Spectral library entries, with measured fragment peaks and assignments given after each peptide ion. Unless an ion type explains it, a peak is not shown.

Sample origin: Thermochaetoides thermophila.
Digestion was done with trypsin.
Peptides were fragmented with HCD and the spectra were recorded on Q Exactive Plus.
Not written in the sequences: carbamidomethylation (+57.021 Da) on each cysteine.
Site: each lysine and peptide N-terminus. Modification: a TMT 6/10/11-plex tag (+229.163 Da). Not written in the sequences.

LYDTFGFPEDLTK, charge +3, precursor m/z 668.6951
1. 120.081 66 (imm. F)
2. 136.075 7 (imm. Y)
3. 199.107 16 (internal PE-CO)
4. 227.102 20 (internal PE)
5. 230.170 17 (whole tag)
6. 315.258 3 (a1)
7. 342.129 37 (internal PED)
8. 343.253 10 (b1)
9. 376.275 39 (y1)
10. 455.212 5 (internal PEDL)
11. 457.263 7 (y6-H2O²⁺)
12. 466.267 27 (y6²⁺)
13. 477.322 62 (y2)
14. 506.317 6 (b2)
15. 590.406 28 (y3)
16. 621.344 26 (b3)
17. 687.424 4 (y4-H2O)
18. 704.378 8 (b4-H2O)
19. 705.435 46 (y4)
20. 722.392 33 (b4)
21. 816.469 7 (y5-H2O)
22. 834.476 29 (y5)
23. 841.465 7 (a5)
24. 869.460 18 (b5)
25. 898.484 3 (a6)
26. 908.469 3 (b6-H2O)
27. 913.519 4 (y6-H2O)
28. 926.481 100 (b6)
29. 931.529 53 (y6)
30. 1045.555 31 (a7)
31. 1073.549 40 (b7)
Match confidence: 99%

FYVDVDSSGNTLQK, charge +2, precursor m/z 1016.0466
1. 230.170 83 (whole tag)
2. 349.242 19 (a1)
3. 376.275 44 (y1)
4. 377.237 51 (b1)
5. 487.306 5 (y2-NH3)
6. 504.333 39 (y2)
7. 512.306 13 (a2)
8. 540.301 58 (b2)
9. 611.374 12 (a3)
10. 617.416 19 (y3)
11. 639.369 36 (b3)
12. 718.465 16 (y4)
13. 754.396 100 (b4)
14. 815.480 3 (y5-NH3)
15. 825.469 3 (a5)
16. 832.509 7 (y5)
17. 853.464 22 (b5)
18. 889.529 19 (y6)
19. 968.491 59 (b6)
20. 976.560 16 (y7)
21. 1007.037 25 (precursor-H2O²⁺)
22. 1007.534 40 (precursor-NH3²⁺)
23. 1027.530 2 (a7)
24. 1037.516 2 (b7-H2O)
25. 1045.588 3 (y8-H2O)
26. 1046.568 3 (y8-NH3)
27. 1055.522 12 (b7)
28. 1063.592 60 (y8)
29. 1124.543 4 (b8-H2O)
30. 1142.553 7 (b8)
31. 1161.598 3 (y9-NH3)
32. 1178.619 29 (y9)
33. 1199.578 5 (b9)
34. 1277.688 29 (y10)
35. 1313.619 9 (b10)
36. 1392.715 22 (y11)
37. 1396.650 4 (b11-H2O)
38. 1414.669 7 (b11)
39. 1491.780 9 (y12)
40. 1527.747 3 (b12)
Match confidence: 99%